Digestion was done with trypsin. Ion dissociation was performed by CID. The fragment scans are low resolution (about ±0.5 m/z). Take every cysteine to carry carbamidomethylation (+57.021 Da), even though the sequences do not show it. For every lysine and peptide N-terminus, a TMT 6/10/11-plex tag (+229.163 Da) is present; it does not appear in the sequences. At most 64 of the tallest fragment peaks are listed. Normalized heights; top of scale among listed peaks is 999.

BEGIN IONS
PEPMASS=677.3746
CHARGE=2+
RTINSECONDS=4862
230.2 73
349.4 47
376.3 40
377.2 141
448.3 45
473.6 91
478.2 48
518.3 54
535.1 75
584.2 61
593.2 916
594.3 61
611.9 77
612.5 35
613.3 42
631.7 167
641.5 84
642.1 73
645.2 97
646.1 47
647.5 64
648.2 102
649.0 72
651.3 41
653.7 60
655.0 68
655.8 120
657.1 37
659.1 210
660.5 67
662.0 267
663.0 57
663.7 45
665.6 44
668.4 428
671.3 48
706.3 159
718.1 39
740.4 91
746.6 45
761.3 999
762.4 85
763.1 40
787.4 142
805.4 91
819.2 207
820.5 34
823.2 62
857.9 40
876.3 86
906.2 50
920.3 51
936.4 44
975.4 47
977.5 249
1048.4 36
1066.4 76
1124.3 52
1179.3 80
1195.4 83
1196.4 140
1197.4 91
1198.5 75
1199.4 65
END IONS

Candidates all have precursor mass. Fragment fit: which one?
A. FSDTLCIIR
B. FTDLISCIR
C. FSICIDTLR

B, namely FTDLISCIR. Ion matches (b and y): 4 for A, 14 for B and 4 for C.

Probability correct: 99%
Peak identities: y6 = 761.3 | b3 = 593.2 | p-H2O 2+ = 668.4 | y8 = 977.5 | b5 = 819.2 | b4 = 706.3 | b1 = 377.2 | y5 = 648.2 | y7 = 876.3 | y6 13C = 762.4 | b7 = 1066.4 | y4 = 535.1 | b3 13C = 594.3 | b2 = 478.2 | b7-H2O = 1048.4